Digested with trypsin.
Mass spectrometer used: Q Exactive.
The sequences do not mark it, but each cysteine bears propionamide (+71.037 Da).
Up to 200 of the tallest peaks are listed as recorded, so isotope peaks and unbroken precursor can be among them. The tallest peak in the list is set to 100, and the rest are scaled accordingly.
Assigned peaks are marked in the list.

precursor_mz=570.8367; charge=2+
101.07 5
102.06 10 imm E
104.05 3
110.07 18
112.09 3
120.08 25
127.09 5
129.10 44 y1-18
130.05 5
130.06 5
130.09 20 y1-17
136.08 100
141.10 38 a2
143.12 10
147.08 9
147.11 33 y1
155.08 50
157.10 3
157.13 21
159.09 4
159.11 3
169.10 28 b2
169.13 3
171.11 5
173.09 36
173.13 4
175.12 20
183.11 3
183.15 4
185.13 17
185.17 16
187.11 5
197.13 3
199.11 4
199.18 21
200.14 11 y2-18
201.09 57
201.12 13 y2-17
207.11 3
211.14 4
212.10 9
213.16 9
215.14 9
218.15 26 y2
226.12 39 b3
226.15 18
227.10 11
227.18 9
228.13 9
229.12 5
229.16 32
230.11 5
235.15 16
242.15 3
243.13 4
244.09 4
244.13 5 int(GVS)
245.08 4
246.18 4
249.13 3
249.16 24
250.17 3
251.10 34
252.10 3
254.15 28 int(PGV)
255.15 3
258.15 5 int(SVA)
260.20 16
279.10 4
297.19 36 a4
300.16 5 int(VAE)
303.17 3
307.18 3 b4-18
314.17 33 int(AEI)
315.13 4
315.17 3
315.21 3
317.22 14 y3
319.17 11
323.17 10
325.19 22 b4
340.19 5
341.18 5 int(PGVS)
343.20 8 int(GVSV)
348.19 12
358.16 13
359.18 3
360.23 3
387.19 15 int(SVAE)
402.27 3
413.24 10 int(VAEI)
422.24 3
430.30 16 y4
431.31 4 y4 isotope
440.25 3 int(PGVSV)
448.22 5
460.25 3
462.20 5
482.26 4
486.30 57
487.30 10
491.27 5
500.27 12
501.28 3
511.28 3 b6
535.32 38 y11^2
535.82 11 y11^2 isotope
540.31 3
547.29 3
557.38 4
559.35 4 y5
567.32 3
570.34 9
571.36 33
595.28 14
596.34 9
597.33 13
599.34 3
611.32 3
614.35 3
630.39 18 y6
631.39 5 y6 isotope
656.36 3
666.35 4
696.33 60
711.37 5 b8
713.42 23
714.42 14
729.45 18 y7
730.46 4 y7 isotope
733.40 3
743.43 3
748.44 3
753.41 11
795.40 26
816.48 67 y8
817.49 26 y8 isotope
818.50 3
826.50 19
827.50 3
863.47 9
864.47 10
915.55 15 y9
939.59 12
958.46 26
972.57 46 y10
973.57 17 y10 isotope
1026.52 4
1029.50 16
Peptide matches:
  APGVSVAEIVAK	99%
Modifications: none
Formula: C51H89N13O16
Calculated mass: 1139.6550 Da
Precursor error: +3.3 ppm
Matched intensity: 37%
Bond coverage: 11 of 11
Stretches of unproven order: none
Likely also present: LAYVTFESGR (2+), giving 175.12 [y1], 185.13 [b2], 319.17 [y3], 348.19 [b3], 448.22 [y4], 595.28 [y5], 696.33 [y6], 795.40 [y7], 958.46 [y8], 1029.50 [y9]